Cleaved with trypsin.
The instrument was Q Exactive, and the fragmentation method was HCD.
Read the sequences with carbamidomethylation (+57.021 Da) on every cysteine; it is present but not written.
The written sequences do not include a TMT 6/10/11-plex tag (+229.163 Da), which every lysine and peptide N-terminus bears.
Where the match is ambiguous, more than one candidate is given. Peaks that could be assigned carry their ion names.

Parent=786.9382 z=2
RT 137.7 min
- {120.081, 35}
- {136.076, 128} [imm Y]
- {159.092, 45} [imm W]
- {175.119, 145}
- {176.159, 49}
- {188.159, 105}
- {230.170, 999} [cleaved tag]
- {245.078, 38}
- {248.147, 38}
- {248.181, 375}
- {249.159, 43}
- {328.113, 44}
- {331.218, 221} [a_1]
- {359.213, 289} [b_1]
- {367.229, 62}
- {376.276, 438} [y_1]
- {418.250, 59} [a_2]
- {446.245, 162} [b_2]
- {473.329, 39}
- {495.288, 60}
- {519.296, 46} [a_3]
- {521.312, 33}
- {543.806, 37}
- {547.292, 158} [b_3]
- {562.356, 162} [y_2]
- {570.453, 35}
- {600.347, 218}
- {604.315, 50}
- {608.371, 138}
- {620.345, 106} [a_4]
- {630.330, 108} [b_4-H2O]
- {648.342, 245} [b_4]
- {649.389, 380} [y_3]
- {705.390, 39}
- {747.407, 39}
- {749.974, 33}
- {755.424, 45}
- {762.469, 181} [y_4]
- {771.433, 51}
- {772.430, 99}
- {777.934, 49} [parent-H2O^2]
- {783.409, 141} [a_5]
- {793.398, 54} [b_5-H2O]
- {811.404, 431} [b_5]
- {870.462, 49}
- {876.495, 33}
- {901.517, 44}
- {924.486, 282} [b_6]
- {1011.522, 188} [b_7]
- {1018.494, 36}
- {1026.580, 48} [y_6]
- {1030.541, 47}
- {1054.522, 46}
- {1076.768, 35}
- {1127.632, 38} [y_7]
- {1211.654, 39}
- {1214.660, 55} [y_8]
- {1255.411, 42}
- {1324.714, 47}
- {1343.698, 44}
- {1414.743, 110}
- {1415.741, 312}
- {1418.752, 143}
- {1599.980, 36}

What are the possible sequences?
ESTTYISWK
Confidence: very high
Alternative assignments: none in contention

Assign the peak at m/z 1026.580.
It is y_6 at m/z 1026.580: the last 6 residues (TYISWK), charge 1+.

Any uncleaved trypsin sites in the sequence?
Count: 0.

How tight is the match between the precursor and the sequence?
The m/z should be 786.9373 in theory, so the error is +1.1 ppm.

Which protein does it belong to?
Intermembrane lipid transfer protein VPS13C (VPS13C, Q709C8), residues 2604 to 2612.